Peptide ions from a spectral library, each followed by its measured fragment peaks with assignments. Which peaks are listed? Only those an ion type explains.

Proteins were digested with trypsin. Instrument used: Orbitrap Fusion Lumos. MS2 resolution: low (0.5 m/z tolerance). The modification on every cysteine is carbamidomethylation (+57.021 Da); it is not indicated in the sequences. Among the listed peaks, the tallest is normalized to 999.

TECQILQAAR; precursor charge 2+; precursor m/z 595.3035
```text
175.20, 68 [y1]
203.14, 149 [a2]
231.11, 121 [b2]
246.21, 43 [y2]
317.35, 111 [y3]
373.19, 38 [b3-H2O]
391.18, 99 [b3]
428.28, 78 [y4-NH3]
445.36, 311 [y4]
480.48, 244 [y8++]
519.24, 120 [b4]
520.30, 41 [b4 13C]
541.39, 61 [y5-NH3]
558.38, 749 [y5]
586.48, 123 [precursor-H2O++]
614.24, 66 [b5-H2O]
632.38, 106 [b5]
654.48, 62 [y6-NH3]
671.52, 564 [y6]
782.49, 102 [y7-NH3]
799.49, 560 [y7]
855.50, 49 [b7-H2O]
942.59, 83 [y8-NH3]
959.54, 999 [y8]
1088.58, 54 [y9]
```
Match probability: 0.99

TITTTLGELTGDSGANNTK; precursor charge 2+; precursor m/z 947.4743
```text
187.24, 84 [a2]
215.17, 81 [b2]
298.23, 82 [b3-H2O]
399.32, 114 [b4-H2O]
476.37, 99 [y4]
547.25, 73 [y5]
604.25, 136 [y6 or y12++]
613.41, 113 [b6-H2O]
670.50, 84 [b7-H2O]
673.51, 71 [y7-H2O]
691.42, 319 [y7]
799.49, 97 [b8-H2O]
806.43, 74 [y8]
845.45, 80 [y9-H2O]
863.36, 441 [y9]
964.53, 536 [y10]
1077.55, 401 [y11]
1188.71, 60 [y12-H2O]
1206.71, 210 [y12]
1245.70, 215 [y13-H2O]
1263.68, 999 [y13]
1358.67, 66 [y14-H2O]
1376.78, 422 [y14]
1477.85, 168 [y15]
1579.01, 94 [y16]
1680.10, 114 [y17]
```
Match probability: 0.99

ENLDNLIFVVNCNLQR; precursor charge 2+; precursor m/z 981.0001
```text
244.16, 28 [b2]
454.23, 41 [b4-H2O]
530.30, 29 [y4]
569.09, 115 [b5-NH3]
586.25, 31 [b5]
673.41, 40 [y5-NH3]
681.35, 172 [b6-H2O]
699.45, 91 [b6]
804.41, 208 [y6]
903.50, 335 [y7]
941.57, 42 [b8-H2O]
1002.55, 320 [y8]
1058.72, 30 [b9]
1149.62, 999 [y9]
1262.73, 602 [y10]
1271.70, 32 [b11]
1375.79, 102 [y11]
1489.86, 107 [y12]
1604.98, 85 [y13]
```
Match probability: 0.99